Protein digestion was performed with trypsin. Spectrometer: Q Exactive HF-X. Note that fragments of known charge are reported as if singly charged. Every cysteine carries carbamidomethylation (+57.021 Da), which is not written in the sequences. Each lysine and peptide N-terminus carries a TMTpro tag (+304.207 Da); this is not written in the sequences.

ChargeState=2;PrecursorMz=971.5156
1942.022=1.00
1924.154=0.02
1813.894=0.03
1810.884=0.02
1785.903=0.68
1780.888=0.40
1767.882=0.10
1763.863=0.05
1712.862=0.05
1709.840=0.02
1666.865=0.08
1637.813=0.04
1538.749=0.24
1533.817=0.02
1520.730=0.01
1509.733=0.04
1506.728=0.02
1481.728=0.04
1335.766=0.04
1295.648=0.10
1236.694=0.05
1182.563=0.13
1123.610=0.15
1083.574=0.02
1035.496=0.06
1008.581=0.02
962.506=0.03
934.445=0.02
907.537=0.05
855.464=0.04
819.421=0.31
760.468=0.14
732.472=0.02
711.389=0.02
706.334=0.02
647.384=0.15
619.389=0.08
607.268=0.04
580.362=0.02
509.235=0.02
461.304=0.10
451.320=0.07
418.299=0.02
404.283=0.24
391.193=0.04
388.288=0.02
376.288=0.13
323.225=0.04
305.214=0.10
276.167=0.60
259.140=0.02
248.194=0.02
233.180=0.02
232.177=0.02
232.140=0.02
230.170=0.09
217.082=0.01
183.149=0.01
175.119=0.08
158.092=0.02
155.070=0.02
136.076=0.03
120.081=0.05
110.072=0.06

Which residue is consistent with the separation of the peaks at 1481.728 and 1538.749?
The spacing of 57.021 matches glycine (G), whose residue mass is 57.021.

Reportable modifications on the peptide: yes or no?
No, there is none to report.

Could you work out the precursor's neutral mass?
1941.017 Da; that is (m/z − 1.00728) times 2.

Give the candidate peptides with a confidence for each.
1) VGWIFTDLVSEDTR | 0.99

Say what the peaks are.
- 120.08: F immonium
- 158.09: y1-17
- 175.12: y1
- 217.08: int TD
- 259.14: y2-17
- 276.17: y2
- 305.21: whole tag
- 376.29: a1
- 391.19: y3
- 404.28: b1
- 461.30: b2
- 607.27: y5
- 619.39: a3
- 647.38: b3
- 706.33: y6
- 732.47: a4
- 760.47: b4
- 819.42: y7
- 907.54: b5
- 934.45: y8
- 962.51: precursor-18^2+
- 1008.58: b6
- 1035.50: y9
- 1123.61: b7
- 1182.56: y10
- 1236.69: b8
- 1295.65: y11
- 1335.77: b9
- 1481.73: y12
- 1520.73: y13-18
- 1533.82: b11-18
- 1538.75: y13
- 1666.87: b12
- 1942.02: precursor

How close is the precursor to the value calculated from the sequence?
The error is -0.1 ppm relative to the theoretical m/z of 971.5157.

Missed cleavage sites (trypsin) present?
The peptide contains none.

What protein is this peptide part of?
Nuclear protein localization protein 4 homolog (NPLOC4, A0A9F2KUK2), residues 309 to 322.